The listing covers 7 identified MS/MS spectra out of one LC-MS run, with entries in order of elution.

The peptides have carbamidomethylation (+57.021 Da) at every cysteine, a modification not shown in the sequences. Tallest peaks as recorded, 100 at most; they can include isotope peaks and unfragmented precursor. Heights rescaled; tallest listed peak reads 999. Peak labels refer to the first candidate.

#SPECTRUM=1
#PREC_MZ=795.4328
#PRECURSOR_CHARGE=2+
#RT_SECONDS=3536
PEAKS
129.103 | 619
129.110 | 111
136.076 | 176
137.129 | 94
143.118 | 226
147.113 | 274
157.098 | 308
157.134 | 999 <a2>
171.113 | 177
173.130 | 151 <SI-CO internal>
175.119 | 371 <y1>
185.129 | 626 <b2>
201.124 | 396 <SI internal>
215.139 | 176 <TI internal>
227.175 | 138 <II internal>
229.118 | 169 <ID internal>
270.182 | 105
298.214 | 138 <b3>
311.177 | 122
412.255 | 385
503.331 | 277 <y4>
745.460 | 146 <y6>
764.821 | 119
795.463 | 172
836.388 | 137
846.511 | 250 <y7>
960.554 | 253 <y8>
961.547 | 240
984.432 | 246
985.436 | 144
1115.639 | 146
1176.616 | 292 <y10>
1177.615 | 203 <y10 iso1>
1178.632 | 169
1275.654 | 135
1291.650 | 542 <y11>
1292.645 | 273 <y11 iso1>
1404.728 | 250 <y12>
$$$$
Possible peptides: {"AIIDSENTIESIKR via the M+1 peak": 0.99}

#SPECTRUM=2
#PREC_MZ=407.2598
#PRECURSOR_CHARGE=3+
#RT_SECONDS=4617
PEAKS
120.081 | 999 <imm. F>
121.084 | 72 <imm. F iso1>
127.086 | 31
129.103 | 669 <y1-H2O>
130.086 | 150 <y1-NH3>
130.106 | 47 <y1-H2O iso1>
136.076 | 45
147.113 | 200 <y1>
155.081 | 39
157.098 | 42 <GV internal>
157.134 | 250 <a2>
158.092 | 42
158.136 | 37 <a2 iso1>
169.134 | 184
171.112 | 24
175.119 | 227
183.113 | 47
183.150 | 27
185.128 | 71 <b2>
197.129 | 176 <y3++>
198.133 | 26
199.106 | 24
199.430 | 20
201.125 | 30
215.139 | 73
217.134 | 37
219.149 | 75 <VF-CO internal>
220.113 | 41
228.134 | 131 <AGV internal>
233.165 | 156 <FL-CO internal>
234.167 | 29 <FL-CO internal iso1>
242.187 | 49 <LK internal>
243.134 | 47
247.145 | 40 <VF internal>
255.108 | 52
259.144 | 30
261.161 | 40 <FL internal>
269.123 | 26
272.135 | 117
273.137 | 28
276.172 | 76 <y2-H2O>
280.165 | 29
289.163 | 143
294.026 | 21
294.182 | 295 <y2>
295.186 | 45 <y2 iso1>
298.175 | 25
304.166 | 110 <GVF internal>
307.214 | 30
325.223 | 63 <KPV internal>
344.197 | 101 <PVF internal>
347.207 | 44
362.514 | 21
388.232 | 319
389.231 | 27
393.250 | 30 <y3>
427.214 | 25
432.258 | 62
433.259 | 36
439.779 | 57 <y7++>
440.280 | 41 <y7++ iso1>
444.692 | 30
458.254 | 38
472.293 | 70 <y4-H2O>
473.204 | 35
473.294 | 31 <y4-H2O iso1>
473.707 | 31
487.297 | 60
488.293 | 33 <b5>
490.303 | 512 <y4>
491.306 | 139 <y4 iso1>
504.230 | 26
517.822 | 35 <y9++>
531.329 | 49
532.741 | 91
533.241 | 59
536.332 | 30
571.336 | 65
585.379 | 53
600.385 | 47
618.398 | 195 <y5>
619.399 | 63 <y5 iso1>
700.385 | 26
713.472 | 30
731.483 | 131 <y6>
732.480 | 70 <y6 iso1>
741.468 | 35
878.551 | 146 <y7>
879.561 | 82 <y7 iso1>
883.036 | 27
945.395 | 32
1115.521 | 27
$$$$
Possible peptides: {"LAGVFLKPVFK via the M+1 peak": 0.99}

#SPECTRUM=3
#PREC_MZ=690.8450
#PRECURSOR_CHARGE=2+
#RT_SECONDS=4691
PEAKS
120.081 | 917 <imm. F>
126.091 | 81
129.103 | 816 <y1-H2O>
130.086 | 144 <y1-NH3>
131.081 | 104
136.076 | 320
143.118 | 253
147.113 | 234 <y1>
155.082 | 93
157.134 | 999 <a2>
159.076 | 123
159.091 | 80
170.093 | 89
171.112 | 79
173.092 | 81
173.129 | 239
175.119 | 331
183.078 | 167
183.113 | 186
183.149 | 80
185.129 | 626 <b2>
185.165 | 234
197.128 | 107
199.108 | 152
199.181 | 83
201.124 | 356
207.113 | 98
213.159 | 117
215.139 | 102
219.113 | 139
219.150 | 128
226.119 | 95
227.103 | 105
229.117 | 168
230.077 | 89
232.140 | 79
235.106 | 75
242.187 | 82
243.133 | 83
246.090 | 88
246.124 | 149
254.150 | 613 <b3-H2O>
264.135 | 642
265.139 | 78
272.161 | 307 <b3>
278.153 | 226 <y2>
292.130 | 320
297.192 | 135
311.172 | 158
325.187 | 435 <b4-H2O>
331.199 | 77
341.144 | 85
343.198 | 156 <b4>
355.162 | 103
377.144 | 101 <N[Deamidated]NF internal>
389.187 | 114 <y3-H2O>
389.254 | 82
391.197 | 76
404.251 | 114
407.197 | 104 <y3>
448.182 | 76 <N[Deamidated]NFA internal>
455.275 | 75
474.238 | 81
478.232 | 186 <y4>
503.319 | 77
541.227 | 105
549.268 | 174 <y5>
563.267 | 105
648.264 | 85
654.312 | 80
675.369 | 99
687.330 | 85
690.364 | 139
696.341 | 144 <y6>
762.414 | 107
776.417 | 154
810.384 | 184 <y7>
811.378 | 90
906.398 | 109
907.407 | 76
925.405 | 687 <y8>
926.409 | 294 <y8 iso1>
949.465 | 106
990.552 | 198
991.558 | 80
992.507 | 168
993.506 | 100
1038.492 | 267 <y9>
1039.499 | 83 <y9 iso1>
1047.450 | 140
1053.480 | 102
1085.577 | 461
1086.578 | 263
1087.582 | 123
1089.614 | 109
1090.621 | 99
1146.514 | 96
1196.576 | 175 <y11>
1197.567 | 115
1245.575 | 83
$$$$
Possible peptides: {"ALSAIN[Deamidated]NFAAEMK": 0.90, "ALSAINN[Deamidated]FAAEMK": 0.10}

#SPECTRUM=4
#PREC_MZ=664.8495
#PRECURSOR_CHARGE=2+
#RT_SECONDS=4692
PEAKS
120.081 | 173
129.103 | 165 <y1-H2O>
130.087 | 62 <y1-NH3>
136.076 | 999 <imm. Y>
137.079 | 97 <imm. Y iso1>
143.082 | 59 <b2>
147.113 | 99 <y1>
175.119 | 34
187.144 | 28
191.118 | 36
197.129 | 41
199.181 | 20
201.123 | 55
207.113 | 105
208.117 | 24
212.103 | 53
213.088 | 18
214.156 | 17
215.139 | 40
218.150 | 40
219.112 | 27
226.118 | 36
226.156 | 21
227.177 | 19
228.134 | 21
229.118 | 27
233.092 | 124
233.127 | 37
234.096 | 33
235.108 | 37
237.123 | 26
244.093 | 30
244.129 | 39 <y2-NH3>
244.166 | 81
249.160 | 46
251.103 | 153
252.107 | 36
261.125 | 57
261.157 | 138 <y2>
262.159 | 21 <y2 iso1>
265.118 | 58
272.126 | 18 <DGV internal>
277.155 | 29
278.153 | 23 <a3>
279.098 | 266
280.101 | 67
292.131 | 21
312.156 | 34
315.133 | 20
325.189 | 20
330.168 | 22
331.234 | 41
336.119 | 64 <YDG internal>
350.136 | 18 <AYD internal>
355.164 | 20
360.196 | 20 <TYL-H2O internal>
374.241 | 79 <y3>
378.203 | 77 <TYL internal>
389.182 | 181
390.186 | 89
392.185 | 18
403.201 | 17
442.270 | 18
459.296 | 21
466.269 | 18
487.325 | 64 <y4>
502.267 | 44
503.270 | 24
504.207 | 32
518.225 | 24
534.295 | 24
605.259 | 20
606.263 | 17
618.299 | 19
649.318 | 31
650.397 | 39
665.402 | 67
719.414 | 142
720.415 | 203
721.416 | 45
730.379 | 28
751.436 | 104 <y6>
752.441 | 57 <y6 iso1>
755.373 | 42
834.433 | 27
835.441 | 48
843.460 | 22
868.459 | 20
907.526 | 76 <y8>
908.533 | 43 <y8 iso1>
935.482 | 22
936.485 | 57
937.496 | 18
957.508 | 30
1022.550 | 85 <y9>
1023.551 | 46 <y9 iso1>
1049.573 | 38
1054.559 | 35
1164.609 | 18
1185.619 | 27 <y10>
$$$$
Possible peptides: {"AAYDGVTYLINK via the M+1 peak": 0.99}

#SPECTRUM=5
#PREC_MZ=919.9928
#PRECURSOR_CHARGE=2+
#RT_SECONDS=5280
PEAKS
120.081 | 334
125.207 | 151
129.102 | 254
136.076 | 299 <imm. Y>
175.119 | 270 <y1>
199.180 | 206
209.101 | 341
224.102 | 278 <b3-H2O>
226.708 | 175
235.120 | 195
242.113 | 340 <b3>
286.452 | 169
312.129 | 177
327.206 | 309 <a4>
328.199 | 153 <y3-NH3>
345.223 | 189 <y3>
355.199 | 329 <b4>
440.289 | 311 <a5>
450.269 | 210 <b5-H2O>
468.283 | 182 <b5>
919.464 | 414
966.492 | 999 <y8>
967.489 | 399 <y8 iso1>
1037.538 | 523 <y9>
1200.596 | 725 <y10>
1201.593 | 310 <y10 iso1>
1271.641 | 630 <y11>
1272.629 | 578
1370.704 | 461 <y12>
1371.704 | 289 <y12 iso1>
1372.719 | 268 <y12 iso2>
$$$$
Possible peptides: {"GPSLIVAYAPCINHGLR via the M+1 peak": 0.99}

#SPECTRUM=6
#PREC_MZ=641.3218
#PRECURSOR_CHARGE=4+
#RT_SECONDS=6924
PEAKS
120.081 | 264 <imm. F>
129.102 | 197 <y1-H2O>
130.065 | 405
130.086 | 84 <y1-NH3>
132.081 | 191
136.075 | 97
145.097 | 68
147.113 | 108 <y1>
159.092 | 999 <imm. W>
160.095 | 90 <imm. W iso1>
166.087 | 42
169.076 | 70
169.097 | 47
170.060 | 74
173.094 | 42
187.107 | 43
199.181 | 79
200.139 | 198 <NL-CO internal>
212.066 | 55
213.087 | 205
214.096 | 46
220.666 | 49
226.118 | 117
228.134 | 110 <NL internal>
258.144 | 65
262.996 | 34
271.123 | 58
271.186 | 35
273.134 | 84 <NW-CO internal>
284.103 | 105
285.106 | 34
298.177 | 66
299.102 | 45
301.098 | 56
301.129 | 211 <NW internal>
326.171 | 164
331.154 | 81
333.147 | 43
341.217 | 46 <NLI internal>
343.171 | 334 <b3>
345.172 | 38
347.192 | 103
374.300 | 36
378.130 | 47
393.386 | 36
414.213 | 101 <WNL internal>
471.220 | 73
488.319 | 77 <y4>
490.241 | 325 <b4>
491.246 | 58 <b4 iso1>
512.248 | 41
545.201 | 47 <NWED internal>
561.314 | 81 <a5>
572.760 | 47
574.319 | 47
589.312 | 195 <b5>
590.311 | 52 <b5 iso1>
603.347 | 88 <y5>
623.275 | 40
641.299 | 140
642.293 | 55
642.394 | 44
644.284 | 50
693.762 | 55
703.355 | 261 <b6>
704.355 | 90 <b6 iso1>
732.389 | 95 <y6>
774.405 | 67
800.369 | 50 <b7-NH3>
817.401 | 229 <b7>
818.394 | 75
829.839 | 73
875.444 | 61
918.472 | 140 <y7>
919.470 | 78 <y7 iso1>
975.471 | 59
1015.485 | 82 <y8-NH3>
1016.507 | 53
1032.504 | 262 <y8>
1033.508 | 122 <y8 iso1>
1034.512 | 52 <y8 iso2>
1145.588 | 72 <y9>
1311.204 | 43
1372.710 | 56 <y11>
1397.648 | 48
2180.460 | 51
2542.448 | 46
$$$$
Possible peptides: {"RADFVNNWWNLINWEDVNKK via the M+1 peak": 0.95}

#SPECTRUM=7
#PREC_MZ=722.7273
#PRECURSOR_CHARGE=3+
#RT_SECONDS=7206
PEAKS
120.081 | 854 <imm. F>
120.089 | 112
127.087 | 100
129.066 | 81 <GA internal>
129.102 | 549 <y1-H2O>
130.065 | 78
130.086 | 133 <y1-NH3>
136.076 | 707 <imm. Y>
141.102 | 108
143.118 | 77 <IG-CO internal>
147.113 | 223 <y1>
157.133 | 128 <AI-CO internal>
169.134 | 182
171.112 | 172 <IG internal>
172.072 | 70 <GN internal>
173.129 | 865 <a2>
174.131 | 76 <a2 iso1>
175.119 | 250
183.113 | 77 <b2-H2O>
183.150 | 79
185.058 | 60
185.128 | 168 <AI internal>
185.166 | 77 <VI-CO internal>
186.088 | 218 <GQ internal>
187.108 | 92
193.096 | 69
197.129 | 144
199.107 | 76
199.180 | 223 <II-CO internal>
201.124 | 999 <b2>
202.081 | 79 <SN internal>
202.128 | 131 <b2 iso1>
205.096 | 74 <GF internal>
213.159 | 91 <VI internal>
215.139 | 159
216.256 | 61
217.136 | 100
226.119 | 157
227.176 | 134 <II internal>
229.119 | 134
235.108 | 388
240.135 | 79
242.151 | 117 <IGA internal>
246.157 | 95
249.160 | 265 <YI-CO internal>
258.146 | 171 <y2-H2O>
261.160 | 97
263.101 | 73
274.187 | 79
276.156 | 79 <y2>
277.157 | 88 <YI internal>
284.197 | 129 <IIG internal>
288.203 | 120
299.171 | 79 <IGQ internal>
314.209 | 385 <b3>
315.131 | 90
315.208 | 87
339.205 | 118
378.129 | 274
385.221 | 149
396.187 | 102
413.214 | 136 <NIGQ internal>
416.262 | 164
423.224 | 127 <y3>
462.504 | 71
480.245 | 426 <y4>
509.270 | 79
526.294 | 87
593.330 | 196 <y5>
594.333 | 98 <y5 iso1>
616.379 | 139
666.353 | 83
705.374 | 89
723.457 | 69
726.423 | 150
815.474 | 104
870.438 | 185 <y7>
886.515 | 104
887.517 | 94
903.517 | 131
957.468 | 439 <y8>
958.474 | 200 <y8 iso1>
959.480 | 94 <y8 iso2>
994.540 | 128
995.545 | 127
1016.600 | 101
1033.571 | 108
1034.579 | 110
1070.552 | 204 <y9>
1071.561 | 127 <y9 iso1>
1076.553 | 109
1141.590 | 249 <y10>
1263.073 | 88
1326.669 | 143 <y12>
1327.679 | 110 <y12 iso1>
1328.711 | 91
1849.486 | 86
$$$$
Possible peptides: {"TVIIGAGNIGQAISNYIGFEK via the M+1 peak": 0.99}

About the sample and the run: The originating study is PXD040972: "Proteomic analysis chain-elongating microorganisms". The sample: organism: Clostridium kluyveri-dominated enrichment culture; material: cell pellet; medium: mineral medium. The proteins were cleaved with trypsin. Precursors were fragmented using HCD; instrument: Q Exactive.